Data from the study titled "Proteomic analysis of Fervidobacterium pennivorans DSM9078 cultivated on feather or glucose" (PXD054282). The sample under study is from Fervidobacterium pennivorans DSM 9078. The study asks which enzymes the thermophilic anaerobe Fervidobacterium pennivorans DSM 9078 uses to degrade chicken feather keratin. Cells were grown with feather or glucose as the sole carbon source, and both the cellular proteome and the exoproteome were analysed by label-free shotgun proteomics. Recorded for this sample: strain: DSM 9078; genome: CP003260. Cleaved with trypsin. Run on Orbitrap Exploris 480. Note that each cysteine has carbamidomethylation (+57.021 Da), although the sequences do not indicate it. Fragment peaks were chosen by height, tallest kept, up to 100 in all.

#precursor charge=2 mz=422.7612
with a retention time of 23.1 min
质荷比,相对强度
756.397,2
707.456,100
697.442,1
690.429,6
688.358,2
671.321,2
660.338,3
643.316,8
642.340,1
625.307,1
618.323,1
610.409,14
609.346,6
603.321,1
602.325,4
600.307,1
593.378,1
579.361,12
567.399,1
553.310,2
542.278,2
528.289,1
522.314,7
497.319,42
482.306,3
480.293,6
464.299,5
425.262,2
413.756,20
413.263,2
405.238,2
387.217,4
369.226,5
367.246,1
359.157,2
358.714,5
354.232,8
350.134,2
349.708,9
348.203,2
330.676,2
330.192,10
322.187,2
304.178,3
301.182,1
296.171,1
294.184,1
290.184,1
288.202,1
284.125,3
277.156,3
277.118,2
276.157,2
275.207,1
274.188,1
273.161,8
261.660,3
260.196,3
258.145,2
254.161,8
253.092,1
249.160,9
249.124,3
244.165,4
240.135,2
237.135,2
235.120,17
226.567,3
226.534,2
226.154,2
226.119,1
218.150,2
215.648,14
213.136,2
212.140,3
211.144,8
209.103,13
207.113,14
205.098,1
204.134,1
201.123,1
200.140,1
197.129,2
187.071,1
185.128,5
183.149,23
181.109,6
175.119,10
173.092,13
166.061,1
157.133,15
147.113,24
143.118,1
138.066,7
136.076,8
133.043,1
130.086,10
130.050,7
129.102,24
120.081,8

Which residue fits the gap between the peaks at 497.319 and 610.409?
That is a gap of 113.090, so it matches leucine or isoleucine (L/I) (residue mass 113.084).

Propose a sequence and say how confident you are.
1. HPLPRPK, 0.95

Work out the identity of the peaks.
129.102	y1-H2O
130.086	y1-NH3
147.113	y1
183.149	int PL-CO
211.144	int PL
226.154	y2-H2O
235.120	b2
244.165	y2
249.160	y4^2+
254.161	int PR
301.182	b5^2+
330.192	b3-H2O
348.203	b3
349.708	b6^2+
354.232	y6^2+
367.246	int LPR
413.756	precursor-H2O^2+
464.299	int PLPR
480.293	y4-NH3
497.319	y4
593.378	y5-NH3
610.409	y5
690.429	y6-NH3
707.456	y6

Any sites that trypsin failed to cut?
Zero.

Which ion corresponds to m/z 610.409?
For m/z 610.409, the assignment is y5: the last 5 residues (LPRPK), charge 1+.